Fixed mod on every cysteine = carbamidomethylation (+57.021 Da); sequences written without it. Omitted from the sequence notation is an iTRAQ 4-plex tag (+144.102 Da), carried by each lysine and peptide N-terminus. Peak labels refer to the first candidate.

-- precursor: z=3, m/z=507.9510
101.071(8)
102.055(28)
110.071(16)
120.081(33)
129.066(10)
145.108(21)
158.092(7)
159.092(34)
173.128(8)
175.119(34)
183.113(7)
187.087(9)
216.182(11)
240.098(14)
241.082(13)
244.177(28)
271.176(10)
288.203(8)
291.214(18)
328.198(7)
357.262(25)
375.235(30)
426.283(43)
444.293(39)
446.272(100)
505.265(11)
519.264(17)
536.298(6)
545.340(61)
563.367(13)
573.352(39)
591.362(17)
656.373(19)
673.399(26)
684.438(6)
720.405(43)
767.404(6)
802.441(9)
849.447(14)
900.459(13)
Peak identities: 175.119: y1+ +R; 288.203: y2+ +I; 375.235: y3+ +S; 446.272: y4+ +A; 545.340: y5+ +V; 673.399: y6+ +Q; 802.441: y7+ +E; 244.177: b1+ +V; 357.262: b2+ +I; 444.293: b3+ +S; 591.362: b4+ +F; 720.405: b5+ +E; 849.447: b6+ +E; 158.092: y1-NH3+; 271.176: y2-NH3+; 656.373: y6-NH3+; 328.198: y6-H2O++; 426.283: b3-H2O+; 573.352: b4-H2O+; 216.182: a1+; 563.367: a4+; 101.071: imm Q; 102.055: imm E; 120.081: imm F; 145.108: cleaved tag
Leading candidate: VISFEEQVASIR - 99%
Mods: only the fixed ones; Mass error: -0.6 ppm; Share of listed intensity explained: 78%; Bonds covered: 11 of 11; Protein match: COP9 signalosome complex subunit 4 (Cops4, O88544); Residues: 96-107; Species: Mus musculus; Measured neutral mass: 1520.831 Da; Residues the ladder does not order: none

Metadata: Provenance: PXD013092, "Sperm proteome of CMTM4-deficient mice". The biological source of the sample is Mus musculus. Sample details: material: sperm; itraq mix: Cmtm4 knockout and wild type. The digesting enzyme was trypsin. The instrument used was Q Exactive.